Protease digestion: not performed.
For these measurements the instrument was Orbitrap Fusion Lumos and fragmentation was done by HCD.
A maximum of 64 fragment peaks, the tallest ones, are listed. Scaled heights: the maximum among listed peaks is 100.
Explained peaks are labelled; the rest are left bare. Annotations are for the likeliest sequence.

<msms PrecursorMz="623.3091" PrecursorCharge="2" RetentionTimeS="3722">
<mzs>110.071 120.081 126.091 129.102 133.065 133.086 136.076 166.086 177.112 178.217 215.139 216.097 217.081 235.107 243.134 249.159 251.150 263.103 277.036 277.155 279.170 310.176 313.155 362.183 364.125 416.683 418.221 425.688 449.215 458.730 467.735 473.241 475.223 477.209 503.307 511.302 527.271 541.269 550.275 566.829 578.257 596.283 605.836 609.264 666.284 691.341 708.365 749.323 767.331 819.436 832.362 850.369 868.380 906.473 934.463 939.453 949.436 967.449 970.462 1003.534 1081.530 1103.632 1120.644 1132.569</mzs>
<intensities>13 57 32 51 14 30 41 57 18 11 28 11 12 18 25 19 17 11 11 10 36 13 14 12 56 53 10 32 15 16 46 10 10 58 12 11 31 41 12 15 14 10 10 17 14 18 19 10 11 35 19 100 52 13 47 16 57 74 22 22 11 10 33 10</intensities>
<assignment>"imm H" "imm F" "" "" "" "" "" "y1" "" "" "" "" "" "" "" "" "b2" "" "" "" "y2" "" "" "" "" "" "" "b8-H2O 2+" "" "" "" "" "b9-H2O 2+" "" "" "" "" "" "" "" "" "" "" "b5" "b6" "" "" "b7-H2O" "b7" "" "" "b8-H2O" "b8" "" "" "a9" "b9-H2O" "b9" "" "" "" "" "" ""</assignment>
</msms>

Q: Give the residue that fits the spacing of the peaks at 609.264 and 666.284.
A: Difference 57.020, in line with glycine (G) (residue mass 57.021).

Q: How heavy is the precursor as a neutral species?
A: 1244.604 Da = 2 × (m/z − 1.00728).

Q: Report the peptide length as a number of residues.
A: Number of residues: 11.

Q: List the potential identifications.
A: IHDDQGTTVIF (very strong)

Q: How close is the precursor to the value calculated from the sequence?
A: Computed m/z 623.3091, giving -0.1 ppm error.